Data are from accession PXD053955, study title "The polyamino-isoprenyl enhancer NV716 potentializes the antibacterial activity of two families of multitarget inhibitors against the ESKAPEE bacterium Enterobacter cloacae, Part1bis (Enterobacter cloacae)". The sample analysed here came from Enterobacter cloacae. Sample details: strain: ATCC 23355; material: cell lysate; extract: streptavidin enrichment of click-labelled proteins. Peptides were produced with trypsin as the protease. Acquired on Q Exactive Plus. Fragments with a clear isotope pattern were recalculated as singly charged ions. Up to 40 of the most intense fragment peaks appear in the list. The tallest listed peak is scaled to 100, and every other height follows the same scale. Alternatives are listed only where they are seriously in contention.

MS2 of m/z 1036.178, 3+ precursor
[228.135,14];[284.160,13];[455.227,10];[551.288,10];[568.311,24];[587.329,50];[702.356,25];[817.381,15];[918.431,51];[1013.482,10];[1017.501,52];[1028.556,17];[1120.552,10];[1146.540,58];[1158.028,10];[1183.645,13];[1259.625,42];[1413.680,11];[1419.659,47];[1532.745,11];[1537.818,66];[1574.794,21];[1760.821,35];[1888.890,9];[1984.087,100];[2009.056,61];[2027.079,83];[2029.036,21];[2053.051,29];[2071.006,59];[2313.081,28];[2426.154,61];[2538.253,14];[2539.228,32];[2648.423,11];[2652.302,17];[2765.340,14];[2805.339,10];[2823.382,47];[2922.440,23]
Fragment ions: 587.329: y6 | 702.356: y7 +D | 817.381: y8 +D | 918.431: y9 +T | 1017.501: y10 +V | 1146.540: y11 +E | 1259.625: y12 +I | 1419.659: y13 +C[+57.0215] | 1532.745: y14 +I | 1760.821: y17 +GGN | 1888.890: y18 +Q | 1013.482: y19++ +H | 2313.081: y22 +SAE | 2426.154: y23 +L | 2539.228: y24 +I | 2652.302: y25 +L | 2823.382: y27 +GN | 2922.440: y28 +V | 284.160: b3 +SPV | 455.227: b5 +GN | 568.311: b6 +L | 1574.794: b16 | 2805.339: y27-H2O | 551.288: b6-NH3 | 228.135: NL internal
First choice: SPVGNLILSAEHQGGNIC[+57.0215]IEVTDDGAGLNR
Conf.: near certain, 99%
Elemental formula: C129H212N40O47S
Monoisotopic mass: 3105.5149 Da
Explained intensity: 58%
Bonds covered: 18 of 29
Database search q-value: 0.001
Neutral mass: 3105.512 Da